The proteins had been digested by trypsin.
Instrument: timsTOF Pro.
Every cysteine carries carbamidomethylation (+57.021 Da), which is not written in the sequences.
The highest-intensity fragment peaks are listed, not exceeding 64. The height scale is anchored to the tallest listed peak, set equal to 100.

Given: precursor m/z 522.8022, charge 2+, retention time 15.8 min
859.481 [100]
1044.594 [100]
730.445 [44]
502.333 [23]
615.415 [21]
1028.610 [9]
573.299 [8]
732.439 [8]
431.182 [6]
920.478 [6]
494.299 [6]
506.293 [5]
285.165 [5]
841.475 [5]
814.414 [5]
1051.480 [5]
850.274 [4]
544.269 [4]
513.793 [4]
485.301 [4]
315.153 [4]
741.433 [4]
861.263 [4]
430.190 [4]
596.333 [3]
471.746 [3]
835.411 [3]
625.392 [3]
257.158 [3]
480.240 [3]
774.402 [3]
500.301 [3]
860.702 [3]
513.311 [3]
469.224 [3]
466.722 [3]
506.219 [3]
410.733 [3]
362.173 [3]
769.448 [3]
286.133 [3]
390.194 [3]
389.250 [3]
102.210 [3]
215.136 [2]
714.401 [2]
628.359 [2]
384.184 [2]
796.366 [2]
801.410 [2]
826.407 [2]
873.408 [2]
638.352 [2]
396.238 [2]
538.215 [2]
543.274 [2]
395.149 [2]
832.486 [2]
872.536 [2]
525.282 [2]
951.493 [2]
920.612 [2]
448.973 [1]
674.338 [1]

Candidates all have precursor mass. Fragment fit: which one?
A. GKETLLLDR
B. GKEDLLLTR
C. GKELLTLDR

GKEDLLLTR, candidate B. b and y ions matched: 3 for A, 9 for B and 3 for C.

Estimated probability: 99%
What each peak is: 859.481 (y(7)), 1044.594 (parent), 730.445 (y(6)), 502.333 (y(4)), 615.415 (y(5)), 494.299 (y(8)++), 841.475 (y(7)-H2O), 513.793 (parent-H2O++), 485.301 (y(4)-NH3), 430.190 (b(4)), 769.448 (b(7)), 389.250 (y(3)), 215.136 (internal-LT), 638.352 (b(6)-H2O), 543.274 (b(5))